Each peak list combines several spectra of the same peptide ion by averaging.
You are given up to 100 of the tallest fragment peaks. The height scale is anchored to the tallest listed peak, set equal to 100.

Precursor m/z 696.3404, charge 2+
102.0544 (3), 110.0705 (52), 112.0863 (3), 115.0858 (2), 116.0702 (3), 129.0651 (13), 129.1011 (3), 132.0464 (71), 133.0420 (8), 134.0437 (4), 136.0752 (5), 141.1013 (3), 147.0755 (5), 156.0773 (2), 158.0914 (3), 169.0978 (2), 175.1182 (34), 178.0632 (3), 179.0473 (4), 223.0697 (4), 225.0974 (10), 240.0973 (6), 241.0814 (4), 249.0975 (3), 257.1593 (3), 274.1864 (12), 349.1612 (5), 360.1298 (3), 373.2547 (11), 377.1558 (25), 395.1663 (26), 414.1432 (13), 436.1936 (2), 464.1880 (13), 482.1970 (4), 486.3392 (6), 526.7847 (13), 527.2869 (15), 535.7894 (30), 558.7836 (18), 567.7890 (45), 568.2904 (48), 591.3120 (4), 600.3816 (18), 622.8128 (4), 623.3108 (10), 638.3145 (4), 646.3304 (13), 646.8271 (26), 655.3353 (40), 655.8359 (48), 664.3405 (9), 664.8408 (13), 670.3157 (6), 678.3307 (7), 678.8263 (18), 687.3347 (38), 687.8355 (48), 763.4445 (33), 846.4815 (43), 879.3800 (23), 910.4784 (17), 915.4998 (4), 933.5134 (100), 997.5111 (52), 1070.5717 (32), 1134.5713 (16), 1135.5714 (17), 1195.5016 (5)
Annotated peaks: 933.5134 is y8-CH4SO+; 110.0705 is imm. H; 997.5111 is y8+; 687.8355 is parent-H2O++ isotope; 568.2904 is y9++ isotope; 567.7890 is y9++; 846.4815 is y7-CH4SO+; 687.3347 is parent-H2O++; 175.1182 is y1+; 763.4445 is y6+; 1070.5717 is y9-CH4SO+; 535.7894 is y9-CH4SO++; 395.1663 is b3+; 377.1558 is b3-H2O+; 558.7836 is y9-H2O++; 600.3816 is y5+; 910.4784 is y7+; 1135.5714 is y9+ isotope; 1134.5713 is y9+; 664.8408 is parent-CH4SO++ isotope; 464.1880 is b4-H2O+; 274.1864 is y2+; 373.2547 is y3+; 225.0974 is int HS; 664.3405 is parent-CH4SO++; 486.3392 is y4+; 240.0973 is b2-H2O+; 136.0752 is imm. Y; 241.0814 is b2-NH3+; 622.8128 is y10-H2O++; 482.1970 is b4+; 158.0914 is y1-NH3+; 102.0544 is a1+; 257.1593 is y2-NH3+; 112.0863 is imm. R-NH3
Best hit: EQHSM[Oxidation]YNLVVR
Confidence: 0.99
PTMs: oxidation on M5
Molecular formula: C59H94N18O19S
Monoisotopic mass: 1390.6663 Da
Backbone bonds with an ion: 9 of 10
Organism: Homo sapiens
Residues the ladder does not order: E1-Q2

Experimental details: Species sampled: Homo sapiens. The fragments were produced by HCD.